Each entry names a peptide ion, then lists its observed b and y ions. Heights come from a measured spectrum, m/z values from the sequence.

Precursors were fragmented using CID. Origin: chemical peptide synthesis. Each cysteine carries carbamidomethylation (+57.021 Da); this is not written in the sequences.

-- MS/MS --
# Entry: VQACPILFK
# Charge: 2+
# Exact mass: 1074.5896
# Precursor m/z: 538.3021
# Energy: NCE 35
#	peak_mz	Rel. Int.	annotation
1	848.47	999	y7
2	228.13	221	b2
3	777.43	170	y6
4	617.40	129	y5
5	488.77	124	y8^2
6	520.35	115	y4
7	299.17	64	b3
8	294.18	43	y2
9	782.42	40	b7
10	459.20	39	b4
11	929.49	37	b8
12	407.27	32	y3
13	669.34	20	b6
14	976.53	8	y8
15	424.74	7	y7^2
16	389.22	5	y6^2
17	556.25	2	b5
18	309.20	1	y5^2

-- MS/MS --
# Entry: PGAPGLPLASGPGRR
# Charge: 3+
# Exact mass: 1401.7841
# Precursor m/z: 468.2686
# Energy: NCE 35
#	peak_mz	Rel. Int.	annotation
1	653.37	999	y14^2
2	226.12	590	b3
3	624.86	468	y13^2
4	155.08	359	b2
5	493.28	64	b6
6	323.17	30	b4
7	589.34	30	y12^2
8	512.31	29	y10^2
9	614.84	29	b14^2
10	388.24	28	y3
11	175.12	21	y1
12	485.29	20	y4
13	629.35	17	y6
14	350.70	13	y7^2
15	380.19	13	b5
16	271.66	12	y5^2
17	703.41	12	b8
18	243.15	11	y4^2
19	315.18	11	y6^2
20	407.24	6	y8^2
21	700.38	4	y7
22	774.45	4	b9
23	910.52	3	y9
24	918.50	2	b11
25	331.22	2	y2
26	861.48	2	b10
27	813.47	1	y8
28	194.62	1	y3^2
29	166.11	1	y2^2
30	1023.61	1	y10

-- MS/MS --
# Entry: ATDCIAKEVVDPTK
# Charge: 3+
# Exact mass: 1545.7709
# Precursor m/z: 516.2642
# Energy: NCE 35
#	peak_mz	Rel. Int.	annotation
1	687.85	999	y12^2
2	559.31	809	y5
3	445.21	269	b8^2
4	345.21	232	y3
5	889.41	232	b8
6	494.74	228	b9^2
7	460.24	206	y4
8	738.37	175	y13^2
9	658.38	173	y6
10	544.28	132	b10^2
11	632.27	101	b6
12	630.34	93	y11^2
13	787.42	88	y7
14	458.26	83	y8^2
15	493.78	83	y9^2
16	700.84	76	b13^2
17	650.32	75	b12^2
18	601.79	67	b11^2
19	561.23	64	b5
20	988.48	50	b9
21	329.69	43	y6^2
22	173.09	37	b2
23	173.11	37	y3^2
24	280.16	31	y5^2
25	760.37	30	b7
26	550.32	27	y10^2
27	380.69	21	b7^2
28	448.15	15	b4
29	394.21	13	y7^2
30	248.16	8	y2
31	915.51	8	y8
32	147.11	4	y1
33	288.12	4	b3
34	986.55	3	y9
35	1087.55	2	b10
36	1202.57	1	b11

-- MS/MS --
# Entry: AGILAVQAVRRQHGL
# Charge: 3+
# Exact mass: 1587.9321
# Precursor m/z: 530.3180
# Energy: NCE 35
#	peak_mz	Rel. Int.	annotation
1	674.40	999	y12^2
2	617.86	957	y11^2
3	582.34	365	y10^2
4	759.45	208	y14^2
5	730.94	165	y13^2
6	242.15	130	b3
7	426.27	67	b5
8	355.23	60	b4
9	468.78	46	y8^2
10	700.92	44	b13^2
11	433.26	32	y7^2
12	729.43	25	b14^2
13	383.73	17	y6^2
14	632.39	14	b12^2
15	610.34	13	y5
16	653.40	8	b7
17	724.44	6	b8
18	326.18	5	y3
19	454.24	4	y4
20	189.12	4	y2
21	490.31	3	b10^2
22	532.81	3	y9^2
23	823.50	2	b9
24	865.51	2	y7
25	766.44	1	y6
26	525.34	1	b6
27	979.60	1	b10

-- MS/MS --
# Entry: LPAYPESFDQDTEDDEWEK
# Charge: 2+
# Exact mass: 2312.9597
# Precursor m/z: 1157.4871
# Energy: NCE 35
#	peak_mz	Rel. Int.	annotation
1	1869.73	999	y15
2	935.37	786	y15^2
3	1051.42	379	y8
4	1016.90	339	y16^2
5	1020.47	253	b9
6	1409.53	251	y11
7	1100.95	247	y18^2
8	1294.51	229	y10
9	1643.63	225	y13
10	1263.55	210	b11
11	1052.42	195	y17^2
12	706.30	176	y5
13	1556.60	154	y12
14	1723.70	143	b15
15	445.24	135	b4
16	591.28	133	y4
17	462.23	127	y3
18	821.33	122	y6
19	1852.74	112	b16
20	1608.67	112	b14
21	1166.45	95	y9
22	1148.53	84	b10
23	950.37	80	y7
24	671.34	79	b6
25	905.44	70	b8
26	1493.64	60	b13
27	822.32	55	y13^2
28	1772.68	42	y14
29	1364.60	27	b12
30	758.37	23	b7
31	542.30	15	b5
32	705.27	11	y11^2
33	886.84	10	y14^2
34	778.80	7	y12^2
35	583.73	1	y9^2

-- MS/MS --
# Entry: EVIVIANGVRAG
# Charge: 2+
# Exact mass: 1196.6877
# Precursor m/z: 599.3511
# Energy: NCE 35
#	peak_mz	Rel. Int.	annotation
1	526.32	999	b10^2
2	561.84	343	b11^2
3	644.35	316	y7
4	757.43	265	y8
5	303.18	215	y3
6	895.52	180	b9
7	573.31	169	y6
8	554.35	161	b5
9	856.50	144	y9
10	459.27	134	y5
11	441.27	132	b4
12	625.39	94	b6
13	342.20	84	b3
14	1051.63	75	b10
15	969.58	65	y10
16	485.30	58	y10^2
17	402.25	54	y4
18	739.43	52	b7
19	796.46	42	b8
20	229.12	41	b2
21	534.83	19	y11^2
22	428.75	16	y9^2
23	379.22	6	y8^2
24	287.16	5	y6^2
25	1068.65	3	y11

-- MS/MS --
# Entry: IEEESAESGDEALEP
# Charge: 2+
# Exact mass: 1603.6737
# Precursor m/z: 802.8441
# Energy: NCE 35
#	peak_mz	Rel. Int.	annotation
1	1489.62	999	b14
2	788.33	432	b7
3	1360.58	357	b13
4	817.36	155	y8
5	659.29	100	b6
6	1247.49	91	b12
7	946.40	81	y9
8	875.36	78	b8
9	501.22	59	b4
10	429.23	54	y4
11	730.33	53	y7
12	1176.45	50	b11
13	245.11	48	y2
14	673.30	48	y6
15	1104.47	47	y11
16	1047.41	45	b10
17	1017.44	36	y10
18	588.25	34	b5
19	558.28	31	y5
20	1491.60	30	y14
21	1362.55	25	y13
22	1233.51	20	y12
23	932.38	20	b9
24	358.20	11	y3
25	243.13	10	b2
26	372.18	6	b3

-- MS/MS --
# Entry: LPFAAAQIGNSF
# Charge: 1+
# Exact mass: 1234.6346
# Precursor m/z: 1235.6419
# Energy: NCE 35
#	peak_mz	Rel. Int.	annotation
1	699.38	999	b7
2	812.47	967	b8
3	1070.56	732	b11
4	983.53	414	b10
5	571.32	214	b6
6	869.49	183	b9
7	665.33	154	y6
8	736.36	108	y7
9	1025.51	103	y10
10	1122.56	96	y11
11	500.29	92	b5
12	537.27	91	y5
13	807.40	85	y8
14	429.25	84	b4
15	878.44	71	y9
16	424.18	21	y4
17	367.16	18	y3
18	358.21	6	b3